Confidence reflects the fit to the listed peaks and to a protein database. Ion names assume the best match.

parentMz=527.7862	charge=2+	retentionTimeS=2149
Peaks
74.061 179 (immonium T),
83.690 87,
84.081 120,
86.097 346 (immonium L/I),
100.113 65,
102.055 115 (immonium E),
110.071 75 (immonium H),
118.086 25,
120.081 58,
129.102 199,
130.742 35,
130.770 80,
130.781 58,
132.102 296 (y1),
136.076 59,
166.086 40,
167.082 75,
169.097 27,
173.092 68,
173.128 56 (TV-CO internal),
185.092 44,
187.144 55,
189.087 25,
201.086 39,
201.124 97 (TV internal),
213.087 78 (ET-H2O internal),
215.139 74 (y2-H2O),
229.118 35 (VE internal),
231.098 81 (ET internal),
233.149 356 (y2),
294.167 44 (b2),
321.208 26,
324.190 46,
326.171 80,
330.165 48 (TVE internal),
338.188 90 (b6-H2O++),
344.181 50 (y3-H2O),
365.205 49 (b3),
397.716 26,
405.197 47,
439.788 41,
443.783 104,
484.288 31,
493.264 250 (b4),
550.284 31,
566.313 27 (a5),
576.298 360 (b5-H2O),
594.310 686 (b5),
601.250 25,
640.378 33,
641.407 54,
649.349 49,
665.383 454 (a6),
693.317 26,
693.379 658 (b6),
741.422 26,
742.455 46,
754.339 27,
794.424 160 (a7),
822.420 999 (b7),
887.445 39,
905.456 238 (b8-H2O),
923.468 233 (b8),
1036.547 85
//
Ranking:
#1 RHAQTVETL 99%
Molecular formula: C44H75N15O15
Theoretical neutral mass: 1053.5567 Da
Error: +1.1 ppm
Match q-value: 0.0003
From protein: Receptor-interacting serine/threonine-protein kinase 4 (RIPK4, P57078)
Location: 794-802
Observed mass: 1053.558 Da
Residues whose order the peaks leave open: R1-H2

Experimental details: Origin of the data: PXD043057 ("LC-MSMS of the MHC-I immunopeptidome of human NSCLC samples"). The material is from Homo sapiens. Experimental condition: material: lung tumor tissue; clinical group: non-small cell lung carcinoma; extract: MHC class I immunoprecipitation (W6/32), eluted peptides. The spectra come from peptides that were not subjected to protease digestion. Instrument: orbitrap.